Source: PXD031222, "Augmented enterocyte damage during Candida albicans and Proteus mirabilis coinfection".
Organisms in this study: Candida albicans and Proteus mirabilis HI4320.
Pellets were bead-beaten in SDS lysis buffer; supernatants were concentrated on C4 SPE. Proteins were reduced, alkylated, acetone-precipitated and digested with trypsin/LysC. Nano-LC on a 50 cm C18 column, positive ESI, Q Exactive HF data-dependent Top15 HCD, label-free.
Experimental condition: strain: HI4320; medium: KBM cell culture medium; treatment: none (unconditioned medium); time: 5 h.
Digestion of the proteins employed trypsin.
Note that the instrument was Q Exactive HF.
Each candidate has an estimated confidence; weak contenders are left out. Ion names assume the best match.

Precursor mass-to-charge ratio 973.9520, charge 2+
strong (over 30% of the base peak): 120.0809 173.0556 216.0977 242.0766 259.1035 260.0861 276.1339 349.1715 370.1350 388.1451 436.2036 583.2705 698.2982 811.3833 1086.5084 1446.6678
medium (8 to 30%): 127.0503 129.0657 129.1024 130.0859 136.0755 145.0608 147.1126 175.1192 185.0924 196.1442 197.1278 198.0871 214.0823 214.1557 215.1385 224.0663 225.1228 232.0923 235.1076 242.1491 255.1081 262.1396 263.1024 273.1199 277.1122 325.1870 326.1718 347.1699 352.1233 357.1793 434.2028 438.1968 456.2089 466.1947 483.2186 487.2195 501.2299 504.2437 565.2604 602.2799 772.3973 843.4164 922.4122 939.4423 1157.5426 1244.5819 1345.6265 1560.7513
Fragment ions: y1 +K (147.1126), y2 +D (262.1396), y3 +S (349.1715), y4 +S (436.2036), y5 +F (583.2705), y6 +D (698.2982), y7 +I (811.3833), y8 +Q (939.4423), y9 +F (1086.5084), y10 +A (1157.5426), y11 +S (1244.5819), y12 +T (1345.6265), y13 +T (1446.6678), b2 +DG (173.0556), b3 +S (260.0861), b4 +Q (388.1451), b5 +L (501.2299), b6 +T (602.2799), y1-H2O (129.1024), y1-NH3 (130.0859), y5-H2O (565.2604), y8-NH3 (922.4122), b3-H2O (242.0766), b4-H2O (370.1350), b5-H2O (483.2186), a2 (145.0608), a3 (232.0923), internal-LT-H2O (197.1278), internal-SQ-H2O (198.0871), internal-QL-CO (214.1557), internal-LT (215.1385), internal-SQ (216.0977), internal-FS (235.1076), internal-QL (242.1491), internal-GSQ-H2O (255.1081), internal-DF (263.1024), internal-GSQ (273.1199), internal-FQ (276.1339), internal-AFQ (347.1699), internal-QID (357.1793), internal-SAFQ (434.2028), internal-FQID (504.2437), F immonium (120.0809)
Plausible peptides:
* DGSQLTTSAFQIDFSSDK (prob. 99%)
PTMs: none | Precursor error: -0.5 ppm | Matched intensity: 80% | Protein match: Exported protein (PMI1297, B4EVY8) | Species: Proteus mirabilis | Observed mass: 1945.889 Da